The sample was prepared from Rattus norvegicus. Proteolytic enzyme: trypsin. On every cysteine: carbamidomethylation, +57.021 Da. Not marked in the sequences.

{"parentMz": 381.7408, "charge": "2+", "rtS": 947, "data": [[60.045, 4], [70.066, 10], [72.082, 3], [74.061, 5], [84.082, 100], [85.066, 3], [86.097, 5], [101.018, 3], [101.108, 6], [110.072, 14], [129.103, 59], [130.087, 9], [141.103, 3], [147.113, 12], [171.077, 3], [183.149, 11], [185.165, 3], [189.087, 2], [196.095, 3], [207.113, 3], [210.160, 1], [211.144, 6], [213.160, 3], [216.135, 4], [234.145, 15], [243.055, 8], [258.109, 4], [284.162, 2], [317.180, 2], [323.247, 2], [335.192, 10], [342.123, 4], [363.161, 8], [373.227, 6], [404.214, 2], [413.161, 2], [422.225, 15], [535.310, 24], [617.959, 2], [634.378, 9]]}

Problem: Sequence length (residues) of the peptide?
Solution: The peptide has 7 residues.

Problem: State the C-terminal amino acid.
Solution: Lysine, written K.

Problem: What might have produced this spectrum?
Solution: KVISTSK
Chance of being right: 99%

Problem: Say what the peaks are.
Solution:
  60.045 S immonium
  72.082 V immonium
  74.061 T immonium
  84.082 K-NH3 immonium
  86.097 L/I immonium
  101.108 a1+
  129.103 y1-H2O+
  130.087 y1-NH3+
  147.113 y1+
  210.160 b2-H2O+
  211.144 b2-NH3+
  216.135 y2-H2O+
  234.145 y2+
  317.180 y3-H2O+
  323.247 b3-H2O+
  335.192 y3+
  373.227 prec-NH3++
  404.214 y4-H2O+
  422.225 y4+
  535.310 y5+
  634.378 y6+